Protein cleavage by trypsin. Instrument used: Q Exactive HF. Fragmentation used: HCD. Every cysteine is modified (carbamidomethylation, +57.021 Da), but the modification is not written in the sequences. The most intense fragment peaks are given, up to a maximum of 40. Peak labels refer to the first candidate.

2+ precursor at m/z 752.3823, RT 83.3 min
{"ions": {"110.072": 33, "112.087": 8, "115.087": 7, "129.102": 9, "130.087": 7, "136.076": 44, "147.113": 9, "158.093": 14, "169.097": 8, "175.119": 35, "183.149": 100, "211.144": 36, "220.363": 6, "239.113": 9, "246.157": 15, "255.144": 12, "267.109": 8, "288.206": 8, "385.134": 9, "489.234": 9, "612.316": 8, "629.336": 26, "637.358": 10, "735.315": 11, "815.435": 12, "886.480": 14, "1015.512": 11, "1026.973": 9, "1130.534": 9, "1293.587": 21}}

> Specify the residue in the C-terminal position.
Arginine, i.e. R.

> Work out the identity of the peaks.
immonium R-NH3 (112.087); immonium Y (136.076); y1-NH3 (158.093); y1 (175.119); a2 (183.149); b2 (211.144); b4 (489.234); y7-NH3 (612.316); y7 (629.336); y9 (815.435); y10 (886.480); y11 (1015.512); b11 (1130.534)

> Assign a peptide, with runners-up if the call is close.
PIYDEASVPGTAAGR
Posterior probability: 0.99
Other candidates: none close

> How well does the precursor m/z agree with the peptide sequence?
By calculation the m/z is 752.3755, which means an error of +9.0 ppm.

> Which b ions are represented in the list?
b2, b4 and b11.

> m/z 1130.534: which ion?
Assignment for m/z 1130.534: b11, i.e. the first 11 residues (PIYDEASVPGT), charge 1+.